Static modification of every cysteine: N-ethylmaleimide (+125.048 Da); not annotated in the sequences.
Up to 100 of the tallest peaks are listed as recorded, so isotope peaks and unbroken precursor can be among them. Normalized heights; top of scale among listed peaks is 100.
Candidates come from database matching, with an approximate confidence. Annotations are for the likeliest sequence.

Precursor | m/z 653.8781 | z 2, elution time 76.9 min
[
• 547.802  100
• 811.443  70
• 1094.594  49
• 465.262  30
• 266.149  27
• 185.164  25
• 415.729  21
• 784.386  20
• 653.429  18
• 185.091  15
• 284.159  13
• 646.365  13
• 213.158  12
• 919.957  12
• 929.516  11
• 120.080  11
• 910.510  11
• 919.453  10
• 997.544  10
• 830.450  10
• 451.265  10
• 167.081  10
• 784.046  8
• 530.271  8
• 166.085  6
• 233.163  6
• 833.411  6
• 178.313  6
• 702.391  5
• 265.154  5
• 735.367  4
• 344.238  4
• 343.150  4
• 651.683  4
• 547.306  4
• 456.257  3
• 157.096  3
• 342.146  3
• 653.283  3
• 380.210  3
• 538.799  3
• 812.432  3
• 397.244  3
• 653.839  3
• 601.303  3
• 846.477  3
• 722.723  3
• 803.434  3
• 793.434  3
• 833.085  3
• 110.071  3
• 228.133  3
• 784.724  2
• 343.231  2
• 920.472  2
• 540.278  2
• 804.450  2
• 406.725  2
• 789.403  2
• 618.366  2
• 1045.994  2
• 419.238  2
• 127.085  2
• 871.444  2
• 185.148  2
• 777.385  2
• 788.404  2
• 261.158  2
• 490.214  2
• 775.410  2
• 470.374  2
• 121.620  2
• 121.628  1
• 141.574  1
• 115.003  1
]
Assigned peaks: 166.085 y1 +F; 265.154 y2 +V; 530.271 y5 +HGA; 601.303 y6 +A; 811.443 y8 +PL; 910.510 y9 +V; 997.544 y10 +S; 1094.594 y11 +P; 547.802 y11++; 213.158 b2 +LV; 397.244 b4 +PS; 538.799 y11-H2O++; 185.164 a2; 157.096 int. PS-CO; 167.081 int. PS-H2O; 185.091 int. PS; 228.133 int. GAV; 266.149 int. VPS-H2O; 284.159 int. VPS; 419.238 int. PLAH; 110.071 Imm-H; 120.080 Imm-F
Putative peptide: LVPSVPLAHGAVF
Match confidence: 99%
Also possible: none in contention
Modifications: none
Theoretical neutral mass: 1305.7445 Da
Precursor mass error: -2.2 ppm
Backbone bonds with an ion: 8 of 12
Neutral mass: 1305.742 Da
Peptide ends: one end was not made by the enzyme
Residues the ladder does not order: L1-V2, P6-L7, H9-A11

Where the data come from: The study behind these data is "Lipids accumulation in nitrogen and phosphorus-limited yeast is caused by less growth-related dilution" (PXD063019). The study's record names Yarrowia lipolytica and Rhodotorula toruloides. Experimental condition: strain: IFO0880; material: cells; method: label-free data-dependent acquisition, Orbitrap Fusion Lumos. Protease for the digest: trypsin. Fragmentation mode: HCD.